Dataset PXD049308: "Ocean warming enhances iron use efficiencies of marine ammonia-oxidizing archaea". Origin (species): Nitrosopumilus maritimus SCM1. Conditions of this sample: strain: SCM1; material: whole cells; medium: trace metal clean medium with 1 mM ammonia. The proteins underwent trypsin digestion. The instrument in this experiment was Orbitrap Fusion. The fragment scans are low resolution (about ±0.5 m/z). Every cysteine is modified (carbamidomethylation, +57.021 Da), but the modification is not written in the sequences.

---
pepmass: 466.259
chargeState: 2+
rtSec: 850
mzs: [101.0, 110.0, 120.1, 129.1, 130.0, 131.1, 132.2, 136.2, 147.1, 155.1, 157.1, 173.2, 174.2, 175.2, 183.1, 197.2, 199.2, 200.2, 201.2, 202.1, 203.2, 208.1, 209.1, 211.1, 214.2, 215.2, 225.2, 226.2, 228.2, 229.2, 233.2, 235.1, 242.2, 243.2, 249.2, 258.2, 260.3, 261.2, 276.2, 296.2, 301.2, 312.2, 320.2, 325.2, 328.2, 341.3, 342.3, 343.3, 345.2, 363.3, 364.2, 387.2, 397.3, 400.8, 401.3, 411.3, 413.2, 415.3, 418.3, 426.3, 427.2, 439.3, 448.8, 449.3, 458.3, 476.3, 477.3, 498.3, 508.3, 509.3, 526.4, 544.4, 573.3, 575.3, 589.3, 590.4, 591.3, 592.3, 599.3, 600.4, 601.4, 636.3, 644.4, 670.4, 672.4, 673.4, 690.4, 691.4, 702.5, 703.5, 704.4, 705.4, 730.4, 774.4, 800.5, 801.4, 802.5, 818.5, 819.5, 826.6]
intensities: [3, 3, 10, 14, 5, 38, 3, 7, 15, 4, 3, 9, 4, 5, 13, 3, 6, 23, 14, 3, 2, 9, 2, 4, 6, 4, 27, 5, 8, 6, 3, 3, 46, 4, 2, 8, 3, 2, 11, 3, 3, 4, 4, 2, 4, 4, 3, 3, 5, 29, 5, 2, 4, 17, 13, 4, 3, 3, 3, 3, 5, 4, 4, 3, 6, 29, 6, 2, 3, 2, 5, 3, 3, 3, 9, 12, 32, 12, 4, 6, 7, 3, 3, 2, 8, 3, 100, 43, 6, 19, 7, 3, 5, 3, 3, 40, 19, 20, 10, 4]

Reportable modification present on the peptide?
No.

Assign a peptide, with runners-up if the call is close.
LQVDLSEK
Assignment confidence: 99%
Runners-up: none close

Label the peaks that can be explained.
* 147.1 = y1
* 276.2 = y2
* 363.3 = y3
* 476.3 = y4
* 591.3 = y5
* 690.4 = y6
* 818.5 = y7
* 242.2 = b2
* 341.3 = b3
* 129.1 = y1-H2O
* 258.2 = y2-H2O
* 345.2 = y3-H2O
* 458.3 = y4-H2O
* 573.3 = y5-H2O
* 672.4 = y6-H2O
* 800.5 = y7-H2O
* 801.4 = y7-NH3
* 400.8 = y7-H2O 2+
* 225.2 = b2-NH3
* 439.3 = b4-NH3
* 214.2 = a2
* 364.2 = y3 isotope
* 477.3 = y4 isotope
* 592.3 = y5 isotope
* 691.4 = y6 isotope
* 802.5 = y7-NH3 isotope
* 819.5 = y7 isotope

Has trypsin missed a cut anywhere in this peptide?
No missed cleavages.